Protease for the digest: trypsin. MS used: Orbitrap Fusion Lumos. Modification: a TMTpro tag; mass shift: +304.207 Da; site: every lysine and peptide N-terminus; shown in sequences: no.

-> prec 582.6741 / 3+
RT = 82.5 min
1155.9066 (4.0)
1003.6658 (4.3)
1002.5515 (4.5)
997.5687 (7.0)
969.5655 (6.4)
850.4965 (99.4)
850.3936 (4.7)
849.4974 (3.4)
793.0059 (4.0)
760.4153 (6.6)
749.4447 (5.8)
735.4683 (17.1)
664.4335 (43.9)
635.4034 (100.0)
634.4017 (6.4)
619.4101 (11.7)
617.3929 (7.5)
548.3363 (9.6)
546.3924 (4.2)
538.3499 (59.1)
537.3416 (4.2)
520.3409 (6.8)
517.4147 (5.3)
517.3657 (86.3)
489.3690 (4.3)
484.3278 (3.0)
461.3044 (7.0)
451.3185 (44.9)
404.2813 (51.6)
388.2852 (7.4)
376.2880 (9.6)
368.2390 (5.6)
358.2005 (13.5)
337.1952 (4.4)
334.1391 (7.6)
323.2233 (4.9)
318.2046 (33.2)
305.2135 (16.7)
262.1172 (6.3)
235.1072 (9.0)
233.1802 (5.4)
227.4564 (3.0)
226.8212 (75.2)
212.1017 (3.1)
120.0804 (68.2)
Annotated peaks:
m/z 120.0804: immonium F
m/z 212.1017: internal NP
m/z 262.1172: internal FN
m/z 305.2135: intact tag
m/z 318.2046: y3^2+
m/z 334.1391: internal FAD
m/z 376.2880: a1
m/z 404.2813: b1
m/z 451.3185: y1
m/z 489.3690: a2
m/z 517.3657: b2
m/z 520.3409: y2-H2O
m/z 538.3499: y2
m/z 617.3929: y3-H2O
m/z 635.4034: y3
m/z 664.4335: b3
m/z 735.4683: b4
m/z 749.4447: y4
m/z 850.4965: b5
m/z 969.5655: a6
m/z 997.5687: b6
Possible sequences:
- VIFADFNPSK (confidence 0.99)
Molecular formula: C70[13C]14H130N14[15N]4O21
Monoisotopic mass: 1745.0009 Da
Precursor error: -0.2 ppm
Cleavages seen: 9 of 9
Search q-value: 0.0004
Measured neutral mass: 1745.000 Da